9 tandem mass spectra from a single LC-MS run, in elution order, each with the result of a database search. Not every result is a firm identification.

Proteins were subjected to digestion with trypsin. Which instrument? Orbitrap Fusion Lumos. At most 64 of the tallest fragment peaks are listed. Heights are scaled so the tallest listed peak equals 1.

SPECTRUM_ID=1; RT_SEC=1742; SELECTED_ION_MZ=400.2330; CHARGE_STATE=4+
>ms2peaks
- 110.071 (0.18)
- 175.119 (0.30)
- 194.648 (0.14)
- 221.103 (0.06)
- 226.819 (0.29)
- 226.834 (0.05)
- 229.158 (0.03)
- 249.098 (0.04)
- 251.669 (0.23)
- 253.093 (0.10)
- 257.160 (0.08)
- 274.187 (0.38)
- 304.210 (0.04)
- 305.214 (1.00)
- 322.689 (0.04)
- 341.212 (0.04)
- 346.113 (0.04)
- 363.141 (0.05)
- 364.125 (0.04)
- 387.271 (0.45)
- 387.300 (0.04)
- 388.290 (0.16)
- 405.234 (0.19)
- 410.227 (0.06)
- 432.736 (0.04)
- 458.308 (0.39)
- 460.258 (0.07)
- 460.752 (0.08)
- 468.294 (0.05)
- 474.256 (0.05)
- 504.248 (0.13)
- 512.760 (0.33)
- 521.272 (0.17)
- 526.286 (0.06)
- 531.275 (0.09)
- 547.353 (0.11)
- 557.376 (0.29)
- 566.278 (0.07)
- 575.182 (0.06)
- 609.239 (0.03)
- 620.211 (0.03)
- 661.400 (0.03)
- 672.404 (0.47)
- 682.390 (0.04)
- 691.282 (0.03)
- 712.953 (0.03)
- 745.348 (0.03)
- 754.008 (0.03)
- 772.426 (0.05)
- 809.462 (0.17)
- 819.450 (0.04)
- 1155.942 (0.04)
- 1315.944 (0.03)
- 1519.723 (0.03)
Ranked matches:
1. K(+304.21)NNQHDVAIVR: 80%
2. (+304.21)-KNNQHDVAIVR: 20%
Peak annotations, taking the likeliest candidate:
175.12: y1 +R
274.19: y2 +V
387.27: y3 +I
458.31: y4 +A
557.38: y5 +V
672.40: y6 +D
809.46: y7 +H
405.23: y7^2
526.29: y9^2 +NQ
547.35: b2 +K(+304.21)N
661.40: b3 +N
521.27: b6^2 +QHD
257.16: y2-NH3
460.26: y8-H2O^2
460.75: y8-NH3^2
322.69: b3-NH3^2
772.43: b4-NH3
512.76: b6-NH3^2
253.09: internal-HD
110.07: immonium H
305.21: whole tag

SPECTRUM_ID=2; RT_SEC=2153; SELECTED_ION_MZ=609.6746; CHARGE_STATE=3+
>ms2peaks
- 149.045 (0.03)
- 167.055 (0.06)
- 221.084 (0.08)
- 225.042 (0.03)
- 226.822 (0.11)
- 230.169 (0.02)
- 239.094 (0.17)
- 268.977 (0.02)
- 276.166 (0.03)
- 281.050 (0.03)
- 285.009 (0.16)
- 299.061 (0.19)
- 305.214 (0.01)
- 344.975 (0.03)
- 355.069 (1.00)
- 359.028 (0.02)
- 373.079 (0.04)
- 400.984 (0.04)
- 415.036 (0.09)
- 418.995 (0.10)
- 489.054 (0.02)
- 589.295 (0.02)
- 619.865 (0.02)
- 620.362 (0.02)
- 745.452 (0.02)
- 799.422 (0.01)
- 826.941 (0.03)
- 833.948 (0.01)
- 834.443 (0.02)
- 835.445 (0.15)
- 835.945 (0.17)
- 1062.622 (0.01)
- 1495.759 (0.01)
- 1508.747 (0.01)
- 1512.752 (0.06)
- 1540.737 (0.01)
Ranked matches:
1. (+304.21)-VSQ(+0.98)EGK(+304.21)PSETR: 55%
Peak annotations:
276.17: y2 +TR
589.30: y5 +PSE
620.36: b3 +(+304.21)-VSQ(+0.98)
619.87: b6^2 +EGK(+304.21)
826.94: b10^2
305.21: whole tag

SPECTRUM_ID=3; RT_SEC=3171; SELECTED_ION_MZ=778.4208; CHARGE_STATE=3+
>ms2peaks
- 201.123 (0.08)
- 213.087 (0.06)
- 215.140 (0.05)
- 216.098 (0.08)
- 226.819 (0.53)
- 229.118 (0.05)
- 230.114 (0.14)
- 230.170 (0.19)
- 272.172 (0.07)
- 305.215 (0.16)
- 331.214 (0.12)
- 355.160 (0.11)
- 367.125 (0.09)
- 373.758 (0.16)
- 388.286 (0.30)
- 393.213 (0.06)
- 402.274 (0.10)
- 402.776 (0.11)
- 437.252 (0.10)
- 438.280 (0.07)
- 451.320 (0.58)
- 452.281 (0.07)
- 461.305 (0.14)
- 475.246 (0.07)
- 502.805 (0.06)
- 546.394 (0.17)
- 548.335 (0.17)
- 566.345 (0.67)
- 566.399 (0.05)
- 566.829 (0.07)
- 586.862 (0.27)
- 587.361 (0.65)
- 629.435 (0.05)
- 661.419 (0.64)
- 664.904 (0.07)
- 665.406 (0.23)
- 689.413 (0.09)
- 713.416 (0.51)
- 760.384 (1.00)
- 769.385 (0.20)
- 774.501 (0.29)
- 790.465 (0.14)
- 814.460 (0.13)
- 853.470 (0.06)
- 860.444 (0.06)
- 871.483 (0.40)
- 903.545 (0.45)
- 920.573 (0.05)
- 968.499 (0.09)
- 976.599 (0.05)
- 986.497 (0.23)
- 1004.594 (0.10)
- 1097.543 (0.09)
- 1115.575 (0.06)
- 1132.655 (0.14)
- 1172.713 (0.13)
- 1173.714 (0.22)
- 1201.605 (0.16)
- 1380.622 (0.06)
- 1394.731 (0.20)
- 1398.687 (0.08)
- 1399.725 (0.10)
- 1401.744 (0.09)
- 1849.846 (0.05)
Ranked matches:
1. LK(+304.21)DLETQSQDGTFDK(+304.21): 99%
Peak annotations:
451.32: y1 +K(+304.21)
566.35: y2 +D
713.42: y3 +F
814.46: y4 +T
871.48: y5 +G
1201.61: y8 +SQD
546.39: b2 +LK(+304.21)
661.42: b3 +D
331.21: b3^2
774.50: b4 +L
903.55: b5 +E
452.28: b5^2
1004.59: b6 +T
502.81: b6^2
1132.66: b7 +Q
566.83: b7^2
548.34: y2-H2O
853.47: y5-H2O
968.50: y6-H2O
1097.54: y7-NH3
976.60: a6
201.12: internal-DL-CO
216.10: internal-QS
229.12: internal-DL
230.11: internal-TQ
790.47: internal-K(+304.21)DLE
305.22: whole tag

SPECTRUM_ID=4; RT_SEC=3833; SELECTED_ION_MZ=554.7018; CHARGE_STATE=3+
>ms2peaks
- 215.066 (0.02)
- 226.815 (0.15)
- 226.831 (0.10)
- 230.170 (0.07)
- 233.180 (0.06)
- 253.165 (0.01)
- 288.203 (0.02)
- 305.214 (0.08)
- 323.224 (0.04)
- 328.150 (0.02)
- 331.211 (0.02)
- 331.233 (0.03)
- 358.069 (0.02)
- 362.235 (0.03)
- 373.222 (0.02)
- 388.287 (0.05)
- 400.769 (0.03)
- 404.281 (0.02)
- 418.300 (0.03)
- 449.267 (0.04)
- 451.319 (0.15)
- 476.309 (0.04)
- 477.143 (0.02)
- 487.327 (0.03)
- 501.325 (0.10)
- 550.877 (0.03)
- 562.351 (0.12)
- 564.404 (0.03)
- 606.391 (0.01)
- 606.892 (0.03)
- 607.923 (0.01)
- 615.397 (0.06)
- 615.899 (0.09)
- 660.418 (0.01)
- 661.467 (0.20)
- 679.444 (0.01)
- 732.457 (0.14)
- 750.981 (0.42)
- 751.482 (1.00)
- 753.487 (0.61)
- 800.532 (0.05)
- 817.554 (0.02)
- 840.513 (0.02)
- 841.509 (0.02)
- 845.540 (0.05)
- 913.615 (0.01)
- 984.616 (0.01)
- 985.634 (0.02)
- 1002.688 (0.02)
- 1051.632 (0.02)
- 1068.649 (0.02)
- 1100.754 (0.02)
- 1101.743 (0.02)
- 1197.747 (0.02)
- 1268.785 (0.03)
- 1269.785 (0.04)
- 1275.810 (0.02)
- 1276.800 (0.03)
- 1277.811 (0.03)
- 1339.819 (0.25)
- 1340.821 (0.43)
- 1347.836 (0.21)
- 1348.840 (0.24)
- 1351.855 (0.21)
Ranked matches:
1. (+304.21)-GSIVAIRPIK(+304.21): 99%
Peak annotations:
451.32: y1 +K(+304.21)
564.40: y2 +I
331.23: y3^2 +P
817.55: y4 +R
1100.75: y7 +VAI
550.88: y7^2
362.24: b1 +(+304.21)-G
449.27: b2 +S
562.35: b3 +I
732.46: b5 +VA
845.54: b6 +I
501.33: b7^2 +R
606.39: b9^2 +PI
800.53: y4-NH3
400.77: y4-NH3^2
913.62: y5-NH3
984.62: b7-NH3
305.21: whole tag

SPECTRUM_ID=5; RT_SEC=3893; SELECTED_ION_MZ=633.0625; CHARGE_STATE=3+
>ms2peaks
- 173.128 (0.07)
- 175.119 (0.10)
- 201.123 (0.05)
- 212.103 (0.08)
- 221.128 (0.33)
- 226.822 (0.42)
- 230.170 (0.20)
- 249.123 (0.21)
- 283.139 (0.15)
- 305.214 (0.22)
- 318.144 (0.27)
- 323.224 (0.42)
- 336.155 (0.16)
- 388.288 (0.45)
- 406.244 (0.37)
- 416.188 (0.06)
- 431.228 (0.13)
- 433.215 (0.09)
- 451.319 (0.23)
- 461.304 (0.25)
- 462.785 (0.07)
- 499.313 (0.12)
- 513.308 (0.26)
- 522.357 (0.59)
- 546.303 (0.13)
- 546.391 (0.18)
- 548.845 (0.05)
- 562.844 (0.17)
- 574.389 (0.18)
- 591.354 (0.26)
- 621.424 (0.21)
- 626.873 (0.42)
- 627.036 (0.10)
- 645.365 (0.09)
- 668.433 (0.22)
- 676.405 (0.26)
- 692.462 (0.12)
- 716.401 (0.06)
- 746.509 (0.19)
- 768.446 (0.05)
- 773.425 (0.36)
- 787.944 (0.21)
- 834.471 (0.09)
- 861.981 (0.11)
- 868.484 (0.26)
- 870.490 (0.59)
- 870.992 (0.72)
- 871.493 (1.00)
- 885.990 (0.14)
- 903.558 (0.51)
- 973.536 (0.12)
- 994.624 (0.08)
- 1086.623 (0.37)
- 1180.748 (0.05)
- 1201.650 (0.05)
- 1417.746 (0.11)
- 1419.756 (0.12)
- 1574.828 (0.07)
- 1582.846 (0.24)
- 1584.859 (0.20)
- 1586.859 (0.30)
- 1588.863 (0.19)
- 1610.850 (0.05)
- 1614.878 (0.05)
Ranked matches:
1. TFSIIK(+304.21)PNAVAK(+304.21): 99%
Peak annotations:
451.32: y1 +K(+304.21)
522.36: y2 +A
621.42: y3 +V
692.46: y4 +A
903.56: y6 +PN
668.43: y7^2 +K(+304.21)
249.12: b2 +TF
336.16: b3 +S
994.62: b6 +IIK(+304.21)
318.14: b3-H2O
431.23: b4-H2O
221.13: a2
283.14: internal-PNA
746.51: internal-SIIK(+304.21)
305.21: whole tag

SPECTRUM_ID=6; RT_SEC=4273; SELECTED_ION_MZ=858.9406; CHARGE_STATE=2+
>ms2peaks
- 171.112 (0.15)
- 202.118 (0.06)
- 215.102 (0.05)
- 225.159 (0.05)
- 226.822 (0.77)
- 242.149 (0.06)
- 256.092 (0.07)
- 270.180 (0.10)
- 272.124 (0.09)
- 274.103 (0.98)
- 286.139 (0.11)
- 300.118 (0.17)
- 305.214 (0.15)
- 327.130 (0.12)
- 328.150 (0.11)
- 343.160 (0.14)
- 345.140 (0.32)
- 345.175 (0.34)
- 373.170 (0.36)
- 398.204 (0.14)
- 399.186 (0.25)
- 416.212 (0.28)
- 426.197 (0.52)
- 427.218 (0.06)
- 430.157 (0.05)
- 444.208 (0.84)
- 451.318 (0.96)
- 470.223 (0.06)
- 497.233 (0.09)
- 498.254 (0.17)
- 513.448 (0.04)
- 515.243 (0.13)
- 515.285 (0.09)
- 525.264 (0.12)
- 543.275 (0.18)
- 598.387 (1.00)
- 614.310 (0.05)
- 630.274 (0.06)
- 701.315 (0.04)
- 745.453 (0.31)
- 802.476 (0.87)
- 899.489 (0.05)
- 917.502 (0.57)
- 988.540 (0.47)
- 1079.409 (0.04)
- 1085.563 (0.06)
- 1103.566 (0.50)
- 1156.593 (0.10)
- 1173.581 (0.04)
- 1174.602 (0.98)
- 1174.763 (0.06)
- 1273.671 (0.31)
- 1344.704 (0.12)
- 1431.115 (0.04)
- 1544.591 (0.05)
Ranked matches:
1. TGDVAVADADGFFK(+304.21): 99%
Peak annotations:
451.32: y1 +K(+304.21)
598.39: y2 +F
745.45: y3 +F
802.48: y4 +G
917.50: y5 +D
988.54: y6 +A
1103.57: y7 +D
1174.60: y8 +A
1273.67: y9 +V
1344.70: y10 +A
274.10: b3 +TGD
373.17: b4 +V
444.21: b5 +A
543.28: b6 +V
614.31: b7 +A
899.49: y5-H2O
1085.56: y7-H2O
1156.59: y8-H2O
256.09: b3-H2O
426.20: b5-H2O
525.26: b6-H2O
345.18: a4
416.21: a5
515.29: a6
171.11: internal-VA
215.10: internal-DV
242.15: internal-AVA
270.18: internal-VAV
272.12: internal-GDV
286.14: internal-DVA
343.16: internal-GDVA
305.21: whole tag

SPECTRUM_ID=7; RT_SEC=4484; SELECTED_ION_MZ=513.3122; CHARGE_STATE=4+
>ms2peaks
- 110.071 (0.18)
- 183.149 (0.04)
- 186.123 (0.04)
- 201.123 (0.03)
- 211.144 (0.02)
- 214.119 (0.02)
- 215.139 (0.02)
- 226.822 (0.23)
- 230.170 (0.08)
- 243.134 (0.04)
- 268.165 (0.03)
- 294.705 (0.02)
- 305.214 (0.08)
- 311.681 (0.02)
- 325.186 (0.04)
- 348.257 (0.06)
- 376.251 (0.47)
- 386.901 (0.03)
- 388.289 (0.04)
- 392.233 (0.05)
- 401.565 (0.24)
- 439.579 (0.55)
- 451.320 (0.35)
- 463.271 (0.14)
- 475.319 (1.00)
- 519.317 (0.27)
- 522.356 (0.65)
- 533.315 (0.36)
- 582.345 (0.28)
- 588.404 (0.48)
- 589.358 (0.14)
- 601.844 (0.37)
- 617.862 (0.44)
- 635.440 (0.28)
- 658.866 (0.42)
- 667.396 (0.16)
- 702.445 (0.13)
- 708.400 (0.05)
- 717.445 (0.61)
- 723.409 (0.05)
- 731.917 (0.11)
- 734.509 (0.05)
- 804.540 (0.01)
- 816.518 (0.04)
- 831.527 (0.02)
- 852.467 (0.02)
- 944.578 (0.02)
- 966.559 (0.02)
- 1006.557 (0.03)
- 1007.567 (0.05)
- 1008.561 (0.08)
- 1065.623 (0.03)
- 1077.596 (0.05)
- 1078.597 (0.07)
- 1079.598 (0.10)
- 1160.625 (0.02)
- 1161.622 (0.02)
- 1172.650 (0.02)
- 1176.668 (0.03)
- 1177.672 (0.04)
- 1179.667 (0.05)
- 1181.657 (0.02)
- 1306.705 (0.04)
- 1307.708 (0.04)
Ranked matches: unassigned

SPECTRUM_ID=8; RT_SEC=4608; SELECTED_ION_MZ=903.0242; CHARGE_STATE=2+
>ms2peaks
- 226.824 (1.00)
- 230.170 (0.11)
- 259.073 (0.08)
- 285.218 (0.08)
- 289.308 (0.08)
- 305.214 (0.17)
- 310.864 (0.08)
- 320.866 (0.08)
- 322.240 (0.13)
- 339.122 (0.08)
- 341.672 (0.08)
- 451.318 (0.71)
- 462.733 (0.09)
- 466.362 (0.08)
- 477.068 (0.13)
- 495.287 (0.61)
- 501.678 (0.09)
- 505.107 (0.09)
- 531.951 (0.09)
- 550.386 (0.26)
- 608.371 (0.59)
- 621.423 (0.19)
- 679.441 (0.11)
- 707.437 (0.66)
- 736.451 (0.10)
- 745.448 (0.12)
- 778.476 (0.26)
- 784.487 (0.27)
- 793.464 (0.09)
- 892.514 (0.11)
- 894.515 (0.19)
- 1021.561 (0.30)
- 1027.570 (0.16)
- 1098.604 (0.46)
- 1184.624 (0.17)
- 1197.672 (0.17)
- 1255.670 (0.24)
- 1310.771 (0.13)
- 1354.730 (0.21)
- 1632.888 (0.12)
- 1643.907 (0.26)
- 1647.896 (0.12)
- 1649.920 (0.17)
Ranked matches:
1. (+304.21)-W(+3.99)LVANEYAVK(+304.21): 90%
Peak annotations:
451.32: y1 +K(+304.21)
550.39: y2 +V
621.42: y3 +A
784.49: y4 +Y
1027.57: y6 +NE
1098.60: y7 +A
1197.67: y8 +V
1310.77: y9 +L
495.29: b1 +(+304.21)-W(+3.99)
608.37: b2 +L
707.44: b3 +V
778.48: b4 +A
892.51: b5 +N
1021.56: b6 +E
1184.62: b7 +Y
1255.67: b8 +A
1354.73: b9 +V
679.44: a3
894.52: prec-NH3^2
305.21: whole tag

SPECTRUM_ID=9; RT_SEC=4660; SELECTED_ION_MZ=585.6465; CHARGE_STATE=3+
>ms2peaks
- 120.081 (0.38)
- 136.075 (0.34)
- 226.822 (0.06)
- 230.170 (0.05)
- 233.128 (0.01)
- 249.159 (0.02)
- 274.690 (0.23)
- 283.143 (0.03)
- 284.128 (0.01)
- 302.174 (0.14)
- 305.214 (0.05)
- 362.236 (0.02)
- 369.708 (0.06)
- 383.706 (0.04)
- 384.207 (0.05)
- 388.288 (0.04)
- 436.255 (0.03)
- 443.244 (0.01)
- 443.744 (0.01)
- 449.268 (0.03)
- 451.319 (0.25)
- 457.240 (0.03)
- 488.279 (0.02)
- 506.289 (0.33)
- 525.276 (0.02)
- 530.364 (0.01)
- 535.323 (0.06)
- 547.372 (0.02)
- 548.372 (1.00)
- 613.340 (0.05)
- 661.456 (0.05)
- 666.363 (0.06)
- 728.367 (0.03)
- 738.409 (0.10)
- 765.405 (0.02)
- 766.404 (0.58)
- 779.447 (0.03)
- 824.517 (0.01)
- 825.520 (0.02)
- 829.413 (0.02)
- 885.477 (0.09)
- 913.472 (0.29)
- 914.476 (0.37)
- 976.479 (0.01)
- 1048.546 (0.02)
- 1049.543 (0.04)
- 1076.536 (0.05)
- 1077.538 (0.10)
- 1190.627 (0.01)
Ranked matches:
1. (+304.21)-MVMLFTN(+0.98)SHTIR: 85%
Peak annotations:
613.34: y5
728.37: y6 +N(+0.98)
829.41: y7 +T
976.48: y8 +F
436.26: b1 +(+304.21)-M
535.32: b2 +V
666.36: b3 +M
779.45: b4 +L
120.08: immonium F
305.21: whole tag